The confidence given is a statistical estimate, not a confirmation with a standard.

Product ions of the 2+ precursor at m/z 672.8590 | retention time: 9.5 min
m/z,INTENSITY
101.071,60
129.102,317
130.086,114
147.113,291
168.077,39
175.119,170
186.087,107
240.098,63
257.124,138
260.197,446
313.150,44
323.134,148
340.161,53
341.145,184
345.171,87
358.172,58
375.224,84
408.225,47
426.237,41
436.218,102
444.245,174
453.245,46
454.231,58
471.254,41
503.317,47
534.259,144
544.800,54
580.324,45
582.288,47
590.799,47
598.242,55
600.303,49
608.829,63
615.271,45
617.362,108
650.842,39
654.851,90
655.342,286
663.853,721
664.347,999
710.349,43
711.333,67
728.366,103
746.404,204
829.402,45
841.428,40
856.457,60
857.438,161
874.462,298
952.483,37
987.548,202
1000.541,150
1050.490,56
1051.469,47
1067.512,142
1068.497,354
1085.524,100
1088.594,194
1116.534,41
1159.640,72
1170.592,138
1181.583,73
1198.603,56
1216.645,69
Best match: QGATLQENKDIK
Estimated probability: 99%
PTMs: none
Formula: C56H97N17O21
Calculated monoisotopic mass: 1343.7045 Da
Precursor error: -0.8 ppm
Protein: Putative sigma E regulatory protein, MucB/RseB (Amuc_1499, B2UL48)
Residues: 43-54
Peak annotations:
- a1+, 101.071
- y1-H2O+, 129.102
- y1-NH3+, 130.086
- y1+, 147.113
- b2-H2O+, 168.077
- b2+, 186.087
- b3-NH3+, 240.098
- b3+, 257.124
- y2+, 260.197
- b4-H2O+, 340.161
- b4-NH3+, 341.145
- b4+, 358.172
- y3+, 375.224
- b5-H2O+, 453.245
- b5-NH3+, 454.231
- b5+, 471.254
- y4+, 503.317
- b10-H2O++, 534.259
- y9++, 544.800
- y10++, 580.324
- b6-NH3+, 582.288
- b11-H2O++, 590.799
- y11++, 608.829
- y5+, 617.362
- parent-H2O++, 663.853
- parent-NH3++, 664.347
- b7-H2O+, 710.349
- b7-NH3+, 711.333
- y6+, 746.404
- y7-H2O+, 856.457
- y7-NH3+, 857.438
- y7+, 874.462
- b9-H2O+, 952.483
- y8+, 987.548
- b10-H2O+, 1067.512
- b10-NH3+, 1068.497
- b10+, 1085.524
- y9+, 1088.594
- y10+, 1159.640
- b11-NH3+, 1181.583
- b11+, 1198.603
- y11+, 1216.645

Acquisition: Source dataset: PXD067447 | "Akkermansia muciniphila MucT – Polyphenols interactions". The sample was sourced from Akkermansia muciniphila ATCC BAA-835. Experimental condition: strain: MucT (ATCC BAA-835); material: cells; medium: basal medium; treatment: vehicle control; time: 21 h. The digest was prepared with trypsin. Run on Orbitrap Exploris 480, fragmented with HCD.